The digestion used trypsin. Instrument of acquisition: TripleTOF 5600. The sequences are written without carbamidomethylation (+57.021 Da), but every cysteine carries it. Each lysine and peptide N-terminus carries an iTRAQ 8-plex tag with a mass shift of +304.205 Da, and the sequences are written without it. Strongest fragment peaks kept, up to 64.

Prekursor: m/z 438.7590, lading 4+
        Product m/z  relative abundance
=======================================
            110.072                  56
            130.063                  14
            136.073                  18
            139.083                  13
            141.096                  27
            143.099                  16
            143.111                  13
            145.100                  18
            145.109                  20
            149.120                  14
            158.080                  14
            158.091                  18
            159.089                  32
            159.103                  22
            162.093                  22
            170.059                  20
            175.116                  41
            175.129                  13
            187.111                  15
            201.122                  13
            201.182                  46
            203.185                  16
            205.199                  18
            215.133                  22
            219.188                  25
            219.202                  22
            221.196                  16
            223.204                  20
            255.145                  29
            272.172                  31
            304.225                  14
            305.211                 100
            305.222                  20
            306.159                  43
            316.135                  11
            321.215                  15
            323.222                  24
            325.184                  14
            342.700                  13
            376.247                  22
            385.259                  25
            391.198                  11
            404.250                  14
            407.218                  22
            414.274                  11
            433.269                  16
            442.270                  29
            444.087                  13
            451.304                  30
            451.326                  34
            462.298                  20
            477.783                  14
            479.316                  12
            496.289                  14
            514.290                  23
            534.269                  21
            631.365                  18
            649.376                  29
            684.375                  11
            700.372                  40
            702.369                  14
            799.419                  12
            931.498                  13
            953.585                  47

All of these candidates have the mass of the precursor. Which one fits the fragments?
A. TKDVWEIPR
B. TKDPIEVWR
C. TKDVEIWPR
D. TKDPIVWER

Result: A, TKDVWEIPR.

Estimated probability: 99%
Ions assigned:
158.091,y1-17
159.089,imm W
175.116,y1
255.145,y2-17
272.172,y2
305.211,whole tag
385.259,y3
496.289,y4-18
514.290,y4
700.372,y5
953.585,b3